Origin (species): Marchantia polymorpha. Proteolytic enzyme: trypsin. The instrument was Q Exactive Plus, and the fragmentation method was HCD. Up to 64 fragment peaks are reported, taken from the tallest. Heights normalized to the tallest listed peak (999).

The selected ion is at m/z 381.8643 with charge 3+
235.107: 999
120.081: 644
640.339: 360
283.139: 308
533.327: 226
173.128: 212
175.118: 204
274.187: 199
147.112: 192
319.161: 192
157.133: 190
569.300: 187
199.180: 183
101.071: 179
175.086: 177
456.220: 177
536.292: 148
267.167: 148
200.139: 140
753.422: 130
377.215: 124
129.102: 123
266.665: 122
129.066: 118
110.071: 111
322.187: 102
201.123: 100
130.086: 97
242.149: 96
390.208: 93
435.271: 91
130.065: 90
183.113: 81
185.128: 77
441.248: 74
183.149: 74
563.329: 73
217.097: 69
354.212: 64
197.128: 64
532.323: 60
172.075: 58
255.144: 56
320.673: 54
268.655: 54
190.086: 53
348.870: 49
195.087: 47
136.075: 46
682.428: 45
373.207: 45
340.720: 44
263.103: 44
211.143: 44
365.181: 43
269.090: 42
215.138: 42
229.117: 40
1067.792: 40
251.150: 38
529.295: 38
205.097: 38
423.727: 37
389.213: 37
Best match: DFGALALHGDK [99%]
Mods: none | Formula: C51H78N14O16 | Explained intensity: 55% | Backbone bonds with an ion: 7 of 10 | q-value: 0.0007 | Species: Marchantia polymorpha
Explained peaks: 101.071 = int GA-CO, 110.071 = imm(H), 120.081 = imm(F), 129.066 = int GA, 129.102 = y1-H2O, 130.086 = y1-NH3, 147.112 = y1, 157.133 = int AL-CO, 185.128 = int AL, 195.087 = int HG, 205.097 = int FG, 235.107 = a2, 242.149 = int GAL, 251.150 = int LH, 263.103 = b2, 319.161 = y3, 320.673 = y6²⁺, 322.187 = int ALH, 377.215 = y7²⁺, 435.271 = int LALH, 441.248 = y9²⁺, 456.220 = y4, 569.300 = y5, 640.339 = y6, 753.422 = y7